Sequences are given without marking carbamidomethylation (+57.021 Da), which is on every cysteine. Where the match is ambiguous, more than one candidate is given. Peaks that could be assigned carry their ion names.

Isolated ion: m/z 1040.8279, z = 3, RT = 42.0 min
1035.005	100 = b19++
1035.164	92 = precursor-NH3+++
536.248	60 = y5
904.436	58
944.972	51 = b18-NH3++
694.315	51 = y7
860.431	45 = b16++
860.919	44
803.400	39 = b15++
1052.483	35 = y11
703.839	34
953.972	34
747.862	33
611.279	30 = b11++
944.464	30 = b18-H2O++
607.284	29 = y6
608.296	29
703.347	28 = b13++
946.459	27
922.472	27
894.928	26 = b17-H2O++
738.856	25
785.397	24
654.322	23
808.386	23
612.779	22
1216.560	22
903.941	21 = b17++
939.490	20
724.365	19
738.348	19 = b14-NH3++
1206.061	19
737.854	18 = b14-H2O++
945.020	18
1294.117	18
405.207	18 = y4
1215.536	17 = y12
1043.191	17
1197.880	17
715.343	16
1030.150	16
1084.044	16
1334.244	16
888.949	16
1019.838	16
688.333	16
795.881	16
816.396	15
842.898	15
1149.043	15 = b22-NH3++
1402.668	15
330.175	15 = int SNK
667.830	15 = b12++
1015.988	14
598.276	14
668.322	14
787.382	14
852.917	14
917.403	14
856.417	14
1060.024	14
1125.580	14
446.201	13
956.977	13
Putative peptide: LKEQMASM[Oxidation]TANIASLNSVYGGMLSAMSNKG (prob. 0.45); LKEQM[Oxidation]ASMTANIASLNSVYGGMLSAMSNKG (prob. 0.40)
Same sequence; the site is what is uncertain.
Protein: GldL (BB050_00768, A0A1G5KD82)
Neutral mass: 3119.462 Da

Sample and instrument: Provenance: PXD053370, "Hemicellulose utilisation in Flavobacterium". Origin (species): Flavobacterium sp. F52. The digestion used trypsin. Acquisition was done on Orbitrap Fusion.